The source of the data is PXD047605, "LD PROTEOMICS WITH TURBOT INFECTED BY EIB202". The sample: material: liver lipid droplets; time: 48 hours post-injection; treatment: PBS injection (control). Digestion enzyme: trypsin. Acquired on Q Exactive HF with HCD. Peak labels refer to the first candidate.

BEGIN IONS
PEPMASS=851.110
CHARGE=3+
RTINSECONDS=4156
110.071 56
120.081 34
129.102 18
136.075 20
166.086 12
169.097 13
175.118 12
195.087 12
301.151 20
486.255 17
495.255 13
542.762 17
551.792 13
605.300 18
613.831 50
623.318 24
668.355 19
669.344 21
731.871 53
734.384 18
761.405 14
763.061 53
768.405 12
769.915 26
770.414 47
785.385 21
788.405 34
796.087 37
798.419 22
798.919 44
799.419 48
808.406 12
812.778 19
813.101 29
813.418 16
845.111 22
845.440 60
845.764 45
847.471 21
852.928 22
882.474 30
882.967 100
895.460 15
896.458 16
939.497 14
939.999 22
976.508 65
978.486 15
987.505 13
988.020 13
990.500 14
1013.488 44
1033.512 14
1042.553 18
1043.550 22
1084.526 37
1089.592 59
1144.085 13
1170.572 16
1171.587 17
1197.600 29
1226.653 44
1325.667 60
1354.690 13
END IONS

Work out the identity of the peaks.
  166.086 y1 +F
  734.384 y6
  847.471 y7 +I
  976.508 y8 +E
  1089.592 y9 +I
  1226.653 y10 +H
  613.831 y10^2
  1354.690 y11 +Q
  769.915 y13^2 +AL
  1033.512 y18^2
  785.385 b7
  1013.488 b9 +LD
  1084.526 b10 +A
  542.762 b10^2
  1197.600 b11 +L
  1325.667 b12 +Q
  731.871 b13^2 +H
  788.405 b14^2 +I
  852.928 b15^2 +E
  987.505 b17^2 +IR
  1144.085 b20^2 +PTD
  669.344 y11-NH3^2
  761.405 y13-NH3^2
  845.111 p-H2O^3
  845.440 p-NH3^3
  110.071 immonium H
  120.081 immonium F
  770.414 y13^2 isotope

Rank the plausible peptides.
1. DTLRPSDLDALQHIEIRPTDVF: 99%

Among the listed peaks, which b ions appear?
b7, b9, b10, b11, b12, b13, b14, b15, b17 and b20.